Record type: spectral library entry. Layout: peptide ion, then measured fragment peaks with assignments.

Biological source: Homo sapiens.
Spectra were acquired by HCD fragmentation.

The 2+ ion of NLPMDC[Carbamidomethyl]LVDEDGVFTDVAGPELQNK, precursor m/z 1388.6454
    200.138 6 <a(2)>
    261.157 10 <y(2)>
    263.430 7
    344.126 36 <internal PMD>
    372.181 9 <y(3)-NH3>
    389.210 10 <y(3)>
    502.302 26 <y(4)>
    589.248 13
    617.244 32 <internal PMDC[Carbamidomethyl]L>
    716.307 16 <internal PMDC[Carbamidomethyl]LV>
    728.390 45 <y(6)>
    729.376 11 <y(14)-NH3++>
    768.386 9 <y(7)-NH3>
    785.413 100 <y(7)>
    831.331 17
    856.452 61 <y(8)>
    858.471 12
    955.522 15 <y(9)>
    1075.424 9
    1077.401 9
    1171.590 32 <y(11)>
    1275.100 11 <y(23)++>
    1275.572 13
    1277.062 9
    1318.655 75 <y(12)>
    1390.755 90
    1464.658 11
    1474.744 25 <y(14)>
    1589.751 32 <y(15)>
    1718.838 12 <y(16)>
    1833.826 14 <y(17)>
    1834.845 43
    2466.254 11
Estimated confidence: very high, 99%